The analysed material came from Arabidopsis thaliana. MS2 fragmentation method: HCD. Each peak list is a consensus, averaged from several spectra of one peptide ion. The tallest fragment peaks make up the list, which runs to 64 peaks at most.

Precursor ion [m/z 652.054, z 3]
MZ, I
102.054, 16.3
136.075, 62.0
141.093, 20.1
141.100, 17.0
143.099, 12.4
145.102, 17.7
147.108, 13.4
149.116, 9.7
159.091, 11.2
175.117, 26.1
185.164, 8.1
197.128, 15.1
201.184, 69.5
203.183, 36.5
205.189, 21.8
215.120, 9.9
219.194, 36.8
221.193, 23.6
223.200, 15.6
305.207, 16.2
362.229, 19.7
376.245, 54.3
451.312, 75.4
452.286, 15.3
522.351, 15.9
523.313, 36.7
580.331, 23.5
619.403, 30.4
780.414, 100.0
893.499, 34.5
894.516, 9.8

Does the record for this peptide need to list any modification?
Yes, this peptide has an iTRAQ 8-plex tag on the N-terminus and an iTRAQ 8-plex tag on K13.

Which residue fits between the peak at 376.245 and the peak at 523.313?
Taking the difference yields 147.068, in agreement with phenylalanine (F), residue mass 147.068.

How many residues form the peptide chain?
Length: 13 residues.

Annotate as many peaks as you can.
[(451.31, "y1 +K[iTRAQ8plex]"), (522.35, "y2 +A"), (619.40, "y3 +P"), (376.25, "b1 +[iTRAQ8plex]-A"), (523.31, "b2 +F"), (580.33, "b3 +G"), (780.41, "b5 +AE"), (893.50, "b6 +L"), (102.05, "imm. E"), (305.21, "cleaved tag"), (894.52, "b6 isotope")]

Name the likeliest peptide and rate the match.
[iTRAQ8plex]-AFGAELVLTEPAK[iTRAQ8plex]
Estimated confidence: 0.99

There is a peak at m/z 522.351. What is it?
What appears at m/z 522.351 is y2, namely the last 2 residues (AK), charge 1+.

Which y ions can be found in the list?
y1, y2 and y3.